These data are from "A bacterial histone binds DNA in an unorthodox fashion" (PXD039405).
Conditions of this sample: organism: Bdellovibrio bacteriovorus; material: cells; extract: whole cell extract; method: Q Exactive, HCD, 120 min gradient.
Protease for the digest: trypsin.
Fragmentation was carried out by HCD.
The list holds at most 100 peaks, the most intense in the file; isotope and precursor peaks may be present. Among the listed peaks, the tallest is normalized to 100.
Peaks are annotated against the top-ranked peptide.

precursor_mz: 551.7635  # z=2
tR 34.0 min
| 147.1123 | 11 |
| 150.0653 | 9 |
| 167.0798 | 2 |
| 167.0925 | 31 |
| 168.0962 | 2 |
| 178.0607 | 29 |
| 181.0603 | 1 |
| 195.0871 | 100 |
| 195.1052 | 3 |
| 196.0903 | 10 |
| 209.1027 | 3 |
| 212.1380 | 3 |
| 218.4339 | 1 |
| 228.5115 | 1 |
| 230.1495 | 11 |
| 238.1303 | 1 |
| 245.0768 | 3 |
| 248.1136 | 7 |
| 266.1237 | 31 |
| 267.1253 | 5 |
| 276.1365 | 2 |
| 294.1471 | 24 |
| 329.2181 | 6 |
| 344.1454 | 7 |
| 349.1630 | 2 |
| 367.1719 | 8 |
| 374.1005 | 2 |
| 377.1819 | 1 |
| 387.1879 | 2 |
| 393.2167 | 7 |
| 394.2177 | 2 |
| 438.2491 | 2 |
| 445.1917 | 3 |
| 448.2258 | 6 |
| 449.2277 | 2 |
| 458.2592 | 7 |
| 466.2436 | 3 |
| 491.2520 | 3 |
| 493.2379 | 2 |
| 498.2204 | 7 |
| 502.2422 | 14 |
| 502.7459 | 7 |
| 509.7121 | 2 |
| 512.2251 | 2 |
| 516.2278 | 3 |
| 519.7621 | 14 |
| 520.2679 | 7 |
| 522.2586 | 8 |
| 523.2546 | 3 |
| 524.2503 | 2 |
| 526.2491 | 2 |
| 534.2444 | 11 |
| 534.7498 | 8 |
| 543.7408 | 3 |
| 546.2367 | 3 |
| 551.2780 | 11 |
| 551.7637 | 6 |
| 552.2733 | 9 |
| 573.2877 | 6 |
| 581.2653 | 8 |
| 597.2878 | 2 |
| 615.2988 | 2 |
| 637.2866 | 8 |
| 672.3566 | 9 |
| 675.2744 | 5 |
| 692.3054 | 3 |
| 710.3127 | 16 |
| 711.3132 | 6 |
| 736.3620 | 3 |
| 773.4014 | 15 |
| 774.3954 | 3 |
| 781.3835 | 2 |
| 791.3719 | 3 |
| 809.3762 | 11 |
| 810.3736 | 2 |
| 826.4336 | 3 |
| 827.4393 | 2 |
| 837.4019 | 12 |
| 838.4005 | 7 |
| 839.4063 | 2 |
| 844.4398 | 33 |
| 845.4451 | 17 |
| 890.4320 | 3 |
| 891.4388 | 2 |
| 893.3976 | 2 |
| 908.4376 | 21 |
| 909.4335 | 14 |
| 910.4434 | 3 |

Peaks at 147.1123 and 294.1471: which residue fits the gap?
The separation is 147.0348, consistent with methionine (M) with oxidation at residue mass 147.0354.

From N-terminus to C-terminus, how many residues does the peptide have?
The peptide is 10 residues long.

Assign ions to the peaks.
147.1123 [y(1)], 167.0925 [a(2)], 168.0962 [a(2) M+1], 195.0871 [b(2)], 196.0903 [b(2) M+1], 209.1027 [int. HA], 230.1495 [y(2)-CH4SO], 238.1303 [a(3)], 245.0768 [int. DE], 248.1136 [b(3)-H2O], 266.1237 [b(3)], 267.1253 [b(3) M+1], 276.1365 [y(2)-H2O], 294.1471 [y(2)], 329.2181 [y(3)-CH4SO], 344.1454 [int. VDE], 349.1630 [b(4)-H2O], 367.1719 [b(4)], 387.1879 [int. ATVD], 393.2167 [y(3)], 394.2177 [y(3) M+1], 445.1917 [int. TVDE], 448.2258 [b(5)-H2O], 449.2277 [b(5)-H2O M+1], 458.2592 [y(4)-CH4SO], 466.2436 [b(5)], 491.2520 [y(9)-CH4SO++], 519.7621 [p-CH4SO++], 520.2679 [p-CH4SO++ M+1], 522.2586 [y(4)], 523.2546 [y(9)++], 551.7637 [p++], 573.2877 [y(5)-CH4SO], 581.2653 [b(6)], 637.2866 [y(5)], 672.3566 [y(6)-CH4SO], 692.3054 [b(7)-H2O], 710.3127 [b(7)], 711.3132 [b(7) M+1], 736.3620 [y(6)], 773.4014 [y(7)-CH4SO], 781.3835 [a(8)], 791.3719 [b(8)-H2O], 809.3762 [b(8)], 810.3736 [b(8) M+1], 837.4019 [y(7)], 838.4005 [y(7) M+1], 839.4063 [y(7) M+2], 844.4398 [y(8)-CH4SO], 845.4451 [y(8)-CH4SO M+1], 890.4320 [y(8)-H2O], 891.4388 [y(8)-H2O M+1], 908.4376 [y(8)], 909.4335 [y(8) M+1], 910.4434 [y(8) M+2]

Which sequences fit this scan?
GHATVDEVM[Oxidation]K - 99%

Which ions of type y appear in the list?
y1, y2, y3, y4, y5, y6, y7, y8 and y9.